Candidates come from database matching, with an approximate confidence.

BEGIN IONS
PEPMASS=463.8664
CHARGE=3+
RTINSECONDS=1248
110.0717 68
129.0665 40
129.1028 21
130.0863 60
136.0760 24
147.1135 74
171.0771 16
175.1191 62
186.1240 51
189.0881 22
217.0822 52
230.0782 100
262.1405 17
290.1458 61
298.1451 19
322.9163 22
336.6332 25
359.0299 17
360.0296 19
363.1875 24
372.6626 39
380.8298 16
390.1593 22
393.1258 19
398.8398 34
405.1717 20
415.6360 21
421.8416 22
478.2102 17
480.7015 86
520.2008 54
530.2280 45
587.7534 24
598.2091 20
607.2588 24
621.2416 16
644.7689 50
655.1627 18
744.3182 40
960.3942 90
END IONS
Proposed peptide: TN(+0.98)NVSEHEDTDK (strong); alternatively TNN(+0.98)VSEHEDTDK (very weak)
Mods: deamidation on N2; Chemical formula: C54H84N16O27; Monoisotopic mass: 1388.5692 Da; Error: +5.9 ppm; Cleavages seen: 8 of 11; Protein: Coatomer subunit beta (COPB1, P53618); Location: 367-378; Organism: Homo sapiens; Measured neutral mass: 1388.577 Da; Residues the ladder does not order: N3-V4, S5-E6, E8-D9
Fragment annotation, taking the likeliest candidate: imm H = 110.0717, y1-H2O = 129.1028, y1-NH3 = 130.0863, y1 = 147.1135, a2 = 189.0881, b2 = 217.0822, N(+0.98)N internal = 230.0782, y2 = 262.1405, y3 = 363.1875, y6++ = 372.6626, y8++ = 480.7015, y5 = 607.2588, y11++ = 644.7689, y6 = 744.3182, y8 = 960.3942

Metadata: Species: Homo sapiens. Experimental condition: material: colorectal tissue, microdissected cells (FFPE); clinical group: cancer. The proteins were cleaved with trypsin. Fragmentation used: HCD.